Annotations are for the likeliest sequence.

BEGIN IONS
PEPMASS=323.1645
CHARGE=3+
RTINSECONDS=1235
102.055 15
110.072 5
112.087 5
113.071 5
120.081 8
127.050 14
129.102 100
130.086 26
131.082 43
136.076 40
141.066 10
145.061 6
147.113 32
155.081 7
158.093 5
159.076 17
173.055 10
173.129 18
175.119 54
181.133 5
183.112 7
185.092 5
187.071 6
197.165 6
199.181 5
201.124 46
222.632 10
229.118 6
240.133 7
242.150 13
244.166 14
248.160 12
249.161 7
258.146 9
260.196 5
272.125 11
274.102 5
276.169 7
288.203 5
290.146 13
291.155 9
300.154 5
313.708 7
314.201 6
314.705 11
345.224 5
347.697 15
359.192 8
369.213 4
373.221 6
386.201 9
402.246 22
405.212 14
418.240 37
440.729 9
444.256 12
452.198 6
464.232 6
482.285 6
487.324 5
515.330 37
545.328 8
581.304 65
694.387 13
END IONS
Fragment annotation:
mz,ion
112.087,imm(R-NH3)
131.082,a2
136.076,imm(Y)
141.066,b2-H2O
158.093,y1-NH3
159.076,b2
175.119,y1
274.102,b3
290.146,y2
291.155,y4++
300.154,internal ADL
347.697,y5++
405.212,y6++
418.240,y3
440.729,y7++
581.304,y4
694.387,y5
Call: SADLYKDR - high
Modified residues: none | Calculated mass: 966.4771 Da | Explained intensity: 38% | Bond coverage: 7 of 7 | Protein match: Kinetochore protein Spc25 (SPC25, Q9HBM1) | Residues: 134-141 | Species: Homo sapiens | Observed mass: 966.472 Da

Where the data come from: The material is from Homo sapiens. Recorded for this sample: material: cell line; strain: PEO1. The proteins were cleaved with trypsin. The experiment used HCD for fragmentation.